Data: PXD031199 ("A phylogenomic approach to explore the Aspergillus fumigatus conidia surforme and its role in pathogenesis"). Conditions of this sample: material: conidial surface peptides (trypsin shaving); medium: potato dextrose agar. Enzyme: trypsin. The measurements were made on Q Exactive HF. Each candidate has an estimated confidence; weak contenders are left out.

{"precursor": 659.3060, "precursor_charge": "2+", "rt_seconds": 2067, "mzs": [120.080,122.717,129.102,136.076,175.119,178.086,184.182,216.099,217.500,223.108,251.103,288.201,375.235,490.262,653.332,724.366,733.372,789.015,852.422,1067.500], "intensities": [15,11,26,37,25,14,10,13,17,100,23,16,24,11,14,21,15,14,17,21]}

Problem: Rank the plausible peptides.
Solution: SYSQQAYDSIR, probability 99%

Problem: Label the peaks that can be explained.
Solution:
| m/z | ion |
|---|---|
| 136.076 | Y immonium |
| 175.119 | y1 |
| 216.099 | int. SQ |
| 223.108 | a2 |
| 251.103 | b2 |
| 288.201 | y2 |
| 375.235 | y3 |
| 490.262 | y4 |
| 653.332 | y5 |
| 724.366 | y6 |
| 852.422 | y7 |